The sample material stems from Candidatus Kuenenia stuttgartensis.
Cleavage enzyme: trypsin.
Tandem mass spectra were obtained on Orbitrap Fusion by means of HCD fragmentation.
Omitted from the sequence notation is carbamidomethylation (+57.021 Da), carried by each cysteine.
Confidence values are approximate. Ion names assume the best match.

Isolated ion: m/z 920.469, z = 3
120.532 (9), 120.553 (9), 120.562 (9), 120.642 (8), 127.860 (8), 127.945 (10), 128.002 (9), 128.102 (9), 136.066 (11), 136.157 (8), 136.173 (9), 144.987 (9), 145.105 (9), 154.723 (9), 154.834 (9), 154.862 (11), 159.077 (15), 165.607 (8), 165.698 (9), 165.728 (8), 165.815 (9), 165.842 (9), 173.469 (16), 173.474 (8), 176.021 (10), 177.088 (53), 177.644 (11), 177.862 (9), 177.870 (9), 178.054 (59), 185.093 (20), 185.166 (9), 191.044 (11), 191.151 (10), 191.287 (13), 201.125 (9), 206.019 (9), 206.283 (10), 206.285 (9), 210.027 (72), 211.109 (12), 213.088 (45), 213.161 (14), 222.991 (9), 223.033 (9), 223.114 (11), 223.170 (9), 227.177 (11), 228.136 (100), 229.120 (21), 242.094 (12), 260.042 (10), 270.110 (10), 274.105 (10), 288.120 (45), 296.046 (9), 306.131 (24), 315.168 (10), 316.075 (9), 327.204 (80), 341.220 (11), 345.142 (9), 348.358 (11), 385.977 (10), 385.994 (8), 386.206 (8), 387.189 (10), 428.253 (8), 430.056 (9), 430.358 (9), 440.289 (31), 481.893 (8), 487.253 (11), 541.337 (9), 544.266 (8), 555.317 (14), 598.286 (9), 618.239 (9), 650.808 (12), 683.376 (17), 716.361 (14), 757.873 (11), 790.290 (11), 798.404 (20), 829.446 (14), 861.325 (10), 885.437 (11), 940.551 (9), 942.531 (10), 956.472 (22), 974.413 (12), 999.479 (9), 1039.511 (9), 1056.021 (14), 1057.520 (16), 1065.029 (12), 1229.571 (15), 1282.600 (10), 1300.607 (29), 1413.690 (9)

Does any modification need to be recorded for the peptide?
No, none.

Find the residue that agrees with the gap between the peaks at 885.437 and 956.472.
Observed 71.035, residue mass 71.037, matched to alanine (A).

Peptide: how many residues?
28 residues long.

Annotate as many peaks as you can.
177.088 (y2); 306.131 (y3); 228.136 (b2); 327.204 (b3); 440.289 (b4); 555.317 (b5); 683.376 (b6); 798.404 (b7); 885.437 (b8); 956.472 (b9); 1057.520 (b10); 1229.571 (b12); 1300.607 (b13); 1413.690 (b14); 159.077 (y2-H2O); 288.120 (y3-H2O); 387.189 (y4-H2O); 211.109 (b2-NH3); 1039.511 (b10-H2O); 1282.600 (b13-H2O); 274.105 (DSA internal); 315.168 (SNI internal); 341.220 (QVI internal); 345.142 (ATGD internal); 386.206 (ASNI internal); 428.253 (SNII internal)

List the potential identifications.
1. VQVIDQDSATGDALTGATASNIILVETG, probability 99%

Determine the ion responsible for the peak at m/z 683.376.
At m/z 683.376: b6, corresponding to the first 6 residues (VQVIDQ), charge 1+.

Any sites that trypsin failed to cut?
Missed sites: 0.